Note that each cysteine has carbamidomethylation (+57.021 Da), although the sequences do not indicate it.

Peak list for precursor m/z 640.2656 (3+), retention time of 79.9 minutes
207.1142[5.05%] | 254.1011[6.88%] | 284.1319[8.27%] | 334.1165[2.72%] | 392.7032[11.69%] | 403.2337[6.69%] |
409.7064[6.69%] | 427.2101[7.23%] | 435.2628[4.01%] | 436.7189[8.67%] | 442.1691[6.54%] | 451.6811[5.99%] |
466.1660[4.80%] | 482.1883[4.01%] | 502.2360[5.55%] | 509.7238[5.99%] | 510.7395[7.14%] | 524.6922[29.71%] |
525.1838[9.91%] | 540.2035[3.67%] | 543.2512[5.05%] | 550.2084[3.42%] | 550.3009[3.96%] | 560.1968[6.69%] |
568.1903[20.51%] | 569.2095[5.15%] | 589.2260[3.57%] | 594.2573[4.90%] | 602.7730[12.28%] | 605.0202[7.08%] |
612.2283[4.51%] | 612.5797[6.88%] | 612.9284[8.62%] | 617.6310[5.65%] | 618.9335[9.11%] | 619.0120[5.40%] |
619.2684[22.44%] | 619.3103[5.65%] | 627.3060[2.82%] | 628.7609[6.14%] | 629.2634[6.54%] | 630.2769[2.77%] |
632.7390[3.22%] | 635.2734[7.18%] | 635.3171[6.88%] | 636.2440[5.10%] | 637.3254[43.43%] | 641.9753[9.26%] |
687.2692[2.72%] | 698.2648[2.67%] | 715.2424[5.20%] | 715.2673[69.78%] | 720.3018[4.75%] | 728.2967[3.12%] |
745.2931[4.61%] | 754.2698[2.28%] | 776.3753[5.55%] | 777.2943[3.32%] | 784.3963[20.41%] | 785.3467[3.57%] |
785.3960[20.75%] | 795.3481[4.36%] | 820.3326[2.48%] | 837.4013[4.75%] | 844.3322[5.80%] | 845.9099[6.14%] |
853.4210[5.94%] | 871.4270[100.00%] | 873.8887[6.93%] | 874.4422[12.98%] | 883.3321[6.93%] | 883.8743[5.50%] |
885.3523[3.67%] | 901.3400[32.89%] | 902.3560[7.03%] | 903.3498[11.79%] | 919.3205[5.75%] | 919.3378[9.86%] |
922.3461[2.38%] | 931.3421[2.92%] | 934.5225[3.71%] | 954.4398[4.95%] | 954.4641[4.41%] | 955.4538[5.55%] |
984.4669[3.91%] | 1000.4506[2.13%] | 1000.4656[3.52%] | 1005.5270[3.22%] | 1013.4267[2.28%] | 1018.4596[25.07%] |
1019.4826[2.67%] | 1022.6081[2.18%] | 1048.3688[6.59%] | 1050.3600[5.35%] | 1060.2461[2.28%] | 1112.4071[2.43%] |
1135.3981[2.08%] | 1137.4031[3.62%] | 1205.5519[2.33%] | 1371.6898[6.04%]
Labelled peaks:
| m/z | ion |
|---|---|
| 435.2628 | y3 |
| 550.3009 | y4 |
| 637.3254 | y5 |
| 784.3963 | y6 |
| 392.7032 | y6++ |
| 871.4270 | y7 |
| 1018.4596 | y8 |
| 509.7238 | y8++ |
| 602.7730 | y9++ |
| 568.1903 | b5 |
| 715.2673 | b6 |
| 901.3400 | b7 |
| 1048.3688 | b8 |
| 524.6922 | b8++ |
| 1135.3981 | b9 |
| 619.3103 | y5-H2O |
| 853.4210 | y7-H2O |
| 427.2101 | y7-H2O++ |
| 954.4641 | y8-CH4SO |
| 1000.4506 | y8-H2O |
| 594.2573 | y9-NH3++ |
| 883.3321 | b7-H2O |
| 442.1691 | b7-H2O++ |
| 632.7390 | b10-H2O++ |
| 540.2035 | a5 |
| 687.2692 | a6 |
| 618.9335 | parent-CH4SO+++ |
| 785.3960 | y6 13C |
Possible identities:
- HEDGEFWM(+15.99)SFSDFLR 99%
Modifications: oxidation on M8; Elemental formula: C87H115N21O27S; Monoisotopic mass: 1917.7992 Da; Share of listed intensity explained: 54%; Bond coverage: 8 of 14; Source protein: Calpain-2 catalytic subunit (CAPN2, P17655); Position in protein: 319-333; Measured neutral mass: 1917.775 Da

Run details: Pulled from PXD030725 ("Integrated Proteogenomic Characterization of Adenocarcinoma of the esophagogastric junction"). The sample comes from Homo sapiens. Proteomic and phosphoproteomic profiling of esophagogastric junction adenocarcinoma tumors and paired normal adjacent tissues from patients. The design supports tumor versus normal adjacent tissue comparisons and comparison of proteomic subtypes among tumors. Recorded for this sample: material: esophagogastric junction tissue. Proteins were digested with trypsin. Instrument: autoflex.